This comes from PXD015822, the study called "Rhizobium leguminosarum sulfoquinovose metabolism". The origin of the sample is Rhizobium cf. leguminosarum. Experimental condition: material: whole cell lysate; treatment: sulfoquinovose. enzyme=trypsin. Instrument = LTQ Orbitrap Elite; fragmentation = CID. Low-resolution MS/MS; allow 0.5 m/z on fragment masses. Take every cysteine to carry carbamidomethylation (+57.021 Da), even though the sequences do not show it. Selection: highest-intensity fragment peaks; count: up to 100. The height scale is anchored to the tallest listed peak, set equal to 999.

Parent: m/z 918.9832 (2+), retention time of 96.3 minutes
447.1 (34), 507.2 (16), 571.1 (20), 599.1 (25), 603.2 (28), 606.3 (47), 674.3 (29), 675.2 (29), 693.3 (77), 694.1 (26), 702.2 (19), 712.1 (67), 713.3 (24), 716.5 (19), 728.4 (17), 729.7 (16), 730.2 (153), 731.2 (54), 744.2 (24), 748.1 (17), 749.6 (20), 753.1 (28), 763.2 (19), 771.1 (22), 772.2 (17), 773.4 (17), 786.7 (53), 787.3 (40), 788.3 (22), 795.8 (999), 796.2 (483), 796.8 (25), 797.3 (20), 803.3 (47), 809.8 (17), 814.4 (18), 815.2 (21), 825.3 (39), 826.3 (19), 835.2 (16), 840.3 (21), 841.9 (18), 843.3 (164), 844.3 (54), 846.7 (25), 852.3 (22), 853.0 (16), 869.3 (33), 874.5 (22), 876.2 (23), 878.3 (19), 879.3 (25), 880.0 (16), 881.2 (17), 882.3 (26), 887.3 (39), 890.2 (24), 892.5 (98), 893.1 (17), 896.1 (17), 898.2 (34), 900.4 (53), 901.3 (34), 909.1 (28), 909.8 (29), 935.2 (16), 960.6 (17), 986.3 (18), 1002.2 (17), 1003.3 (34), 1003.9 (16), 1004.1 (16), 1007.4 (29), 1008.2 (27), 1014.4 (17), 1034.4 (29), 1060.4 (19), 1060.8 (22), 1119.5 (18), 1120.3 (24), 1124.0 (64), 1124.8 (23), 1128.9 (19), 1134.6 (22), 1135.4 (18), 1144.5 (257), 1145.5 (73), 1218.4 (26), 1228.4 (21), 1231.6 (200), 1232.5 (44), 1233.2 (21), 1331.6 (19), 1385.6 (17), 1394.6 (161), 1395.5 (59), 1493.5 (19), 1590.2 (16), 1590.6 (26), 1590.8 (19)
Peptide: VFPVYSPMIESVDVVR
Match confidence: secure, 99%
Chemical formula: C85H133N19O24S
Intensity explained: 39%
Bond coverage: 6 of 15
Observed mass: 1835.952 Da
Annotation:
  606.3 b(5)
  674.3 y(6)
  675.2 b(6)-H2O
  693.3 b(6)
  694.1 b(6) 13C
  795.8 y(14)^2
  803.3 y(7)
  1034.4 b(9)
  1144.5 y(10)
  1231.6 y(11)
  1394.6 y(12)
  1395.5 y(12) 13C